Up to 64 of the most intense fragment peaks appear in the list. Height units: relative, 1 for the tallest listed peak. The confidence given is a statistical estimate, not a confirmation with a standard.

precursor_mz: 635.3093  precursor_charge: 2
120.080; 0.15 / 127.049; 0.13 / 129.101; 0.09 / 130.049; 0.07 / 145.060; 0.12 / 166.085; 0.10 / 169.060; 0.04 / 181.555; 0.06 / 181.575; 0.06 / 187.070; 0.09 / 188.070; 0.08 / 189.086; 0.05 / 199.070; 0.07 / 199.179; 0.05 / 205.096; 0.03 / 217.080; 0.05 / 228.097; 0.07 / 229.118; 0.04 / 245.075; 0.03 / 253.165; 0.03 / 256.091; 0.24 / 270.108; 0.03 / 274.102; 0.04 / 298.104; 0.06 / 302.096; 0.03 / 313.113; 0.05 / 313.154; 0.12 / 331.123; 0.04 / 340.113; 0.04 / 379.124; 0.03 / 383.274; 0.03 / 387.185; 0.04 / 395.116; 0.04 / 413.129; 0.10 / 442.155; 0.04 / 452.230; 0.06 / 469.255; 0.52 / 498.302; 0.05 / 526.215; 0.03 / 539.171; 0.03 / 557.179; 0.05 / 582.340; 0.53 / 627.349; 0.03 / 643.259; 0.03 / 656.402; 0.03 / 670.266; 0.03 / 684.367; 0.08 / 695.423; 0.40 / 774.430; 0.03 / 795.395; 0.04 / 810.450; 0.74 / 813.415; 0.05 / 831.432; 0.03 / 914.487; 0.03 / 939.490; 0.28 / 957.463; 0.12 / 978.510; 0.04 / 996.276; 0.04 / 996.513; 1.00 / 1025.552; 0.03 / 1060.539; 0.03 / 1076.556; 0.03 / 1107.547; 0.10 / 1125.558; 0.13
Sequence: GSEGEDLIRFF
Conf.: very high
Molecular formula: C57H84N14O19
Intensity explained: 80%
Species: Homo sapiens
Precursor neutral mass: 1268.604 Da
Marked peaks:
166.085	y(1)
313.154	y(2)
469.255	y(3)
582.340	y(4)
695.423	y(5)
810.450	y(6)
939.490	y(7)
996.513	y(8)
1125.558	y(9)
145.060	b(2)
274.102	b(3)
331.123	b(4)
957.463	b(9)
452.230	y(3)-17
978.510	y(8)-18
1107.547	y(9)-18
127.049	b(2)-18
256.091	b(3)-18
313.113	b(4)-18
442.155	b(5)-18
557.179	b(6)-18
670.266	b(7)-18
169.060	int(EG-18)
187.070	int(EG)
189.086	int(SE-28)
199.070	int(SE-18)
217.080	int(SE)
229.118	int(DL)
245.075	int(ED)
302.096	int(GED)
383.274	int(LIR)
498.302	int(DLIR)
120.080	imm F

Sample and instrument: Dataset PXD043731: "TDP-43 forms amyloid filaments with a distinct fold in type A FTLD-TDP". The specimen is from Homo sapiens. Sarkosyl-insoluble, pronase-treated TDP-43 filaments dissolved in HFIP, reduced, alkylated, chymotrypsin-digested, STAGE-tip fractionated; nanoLC C18 (HSS T3) on Orbitrap Eclipse, DDA HCD MS2. Proteins were digested with chymotrypsin. The measurements used Orbitrap Eclipse as the mass spectrometer and HCD for fragmentation.